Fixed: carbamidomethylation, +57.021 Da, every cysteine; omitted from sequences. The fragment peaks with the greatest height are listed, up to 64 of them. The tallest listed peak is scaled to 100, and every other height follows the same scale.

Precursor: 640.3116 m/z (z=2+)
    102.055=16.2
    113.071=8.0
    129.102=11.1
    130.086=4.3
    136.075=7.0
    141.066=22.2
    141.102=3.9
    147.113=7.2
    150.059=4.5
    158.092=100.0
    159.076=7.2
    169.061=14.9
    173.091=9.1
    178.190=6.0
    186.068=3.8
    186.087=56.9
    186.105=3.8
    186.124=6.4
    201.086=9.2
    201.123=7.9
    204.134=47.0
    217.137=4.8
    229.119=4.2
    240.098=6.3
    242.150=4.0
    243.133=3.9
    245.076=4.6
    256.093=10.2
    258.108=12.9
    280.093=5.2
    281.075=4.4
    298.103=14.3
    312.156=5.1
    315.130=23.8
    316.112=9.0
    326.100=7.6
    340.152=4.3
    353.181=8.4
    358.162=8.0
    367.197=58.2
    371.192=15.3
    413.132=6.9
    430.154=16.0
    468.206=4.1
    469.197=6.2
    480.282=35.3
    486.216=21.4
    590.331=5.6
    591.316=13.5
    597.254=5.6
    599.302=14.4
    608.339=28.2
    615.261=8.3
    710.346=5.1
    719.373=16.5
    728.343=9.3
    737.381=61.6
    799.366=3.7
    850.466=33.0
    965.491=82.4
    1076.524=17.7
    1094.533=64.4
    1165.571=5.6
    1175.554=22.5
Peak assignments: 147.113 [y1] | 204.134 [y2] | 367.197 [y3] | 480.282 [y4] | 608.339 [y5] | 737.381 [y6] | 850.466 [y7] | 965.491 [y8] | 1094.533 [y9] | 1165.571 [y10] | 186.087 [b2] | 315.130 [b3] | 430.154 [b4] | 129.102 [y1-H2O] | 130.086 [y1-NH3] | 186.124 [y2-H2O] | 591.316 [y5-NH3] | 719.373 [y6-H2O] | 1076.524 [y9-H2O] | 169.061 [b2-NH3] | 298.103 [b3-NH3] | 413.132 [b4-NH3] | 158.092 [a2] | 173.091 [int(AE-CO)] | 201.086 [int(AE)] | 201.123 [int(DI-CO)] | 229.119 [int(DI)] | 240.098 [int(EQ-H2O)] | 242.150 [int(QL)] | 243.133 [int(IE)] | 245.076 [int(ED)] | 258.108 [int(EQ)] | 316.112 [int(AED)] | 340.152 [int(EDI-H2O)] | 353.181 [int(IEQ-H2O)] | 358.162 [int(EDI)] | 371.192 [int(IEQ)] | 486.216 [int(DIEQ)] | 102.055 [imm. E] | 136.075 [imm. Y]
First choice: NAEDIEQLYGK, secure, 99%
Mods: none
Calculated mass: 1278.6092 Da
Intensity explained: 83%
Bonds covered: 10 of 10
Observed mass: 1278.609 Da
Residues the ladder does not order: none

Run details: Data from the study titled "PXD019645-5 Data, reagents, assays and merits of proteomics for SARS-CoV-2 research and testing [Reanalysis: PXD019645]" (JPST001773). The peptides come from proteins digested with trypsin. The instrument was Orbitrap Fusion Lumos.